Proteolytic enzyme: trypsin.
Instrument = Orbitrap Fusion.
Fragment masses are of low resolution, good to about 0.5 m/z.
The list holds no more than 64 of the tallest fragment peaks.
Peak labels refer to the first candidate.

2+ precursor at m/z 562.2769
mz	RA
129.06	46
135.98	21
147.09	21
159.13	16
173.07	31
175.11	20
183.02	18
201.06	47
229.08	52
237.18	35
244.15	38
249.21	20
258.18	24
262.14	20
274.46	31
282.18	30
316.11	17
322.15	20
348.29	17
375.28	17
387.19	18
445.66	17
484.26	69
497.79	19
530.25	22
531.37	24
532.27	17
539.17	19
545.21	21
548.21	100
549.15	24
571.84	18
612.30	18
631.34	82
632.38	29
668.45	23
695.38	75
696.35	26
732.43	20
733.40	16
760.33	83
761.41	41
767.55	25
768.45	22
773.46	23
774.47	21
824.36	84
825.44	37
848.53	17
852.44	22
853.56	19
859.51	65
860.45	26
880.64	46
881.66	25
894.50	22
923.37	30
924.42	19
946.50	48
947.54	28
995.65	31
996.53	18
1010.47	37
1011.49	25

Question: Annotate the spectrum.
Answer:
* 175.11 = y1
* 322.15 = y2
* 548.21 = y4
* 695.38 = y5
* 348.29 = y5++
* 824.36 = y6
* 923.37 = y7
* 1010.47 = y8
* 201.06 = b2
* 530.25 = y4-H2O
* 183.02 = b2-H2O
* 282.18 = b3-H2O
* 173.07 = a2
* 549.15 = y4 M+1
* 696.35 = y5 M+1
* 825.44 = y6 M+1
* 924.42 = y7 M+1
* 1011.49 = y8 M+1

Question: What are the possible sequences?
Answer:
1. LSVEFPEM(ox)R - 99%

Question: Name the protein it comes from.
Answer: CDK5RAP1-like protein (At4g36390, Q8H0V1), residues 384 to 392 (shared; other genes: 1).

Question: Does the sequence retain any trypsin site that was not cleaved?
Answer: No missed cleavages.

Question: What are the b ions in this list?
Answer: b2.

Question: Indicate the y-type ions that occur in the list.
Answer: y1, y2, y4, y5, y6, y7 and y8.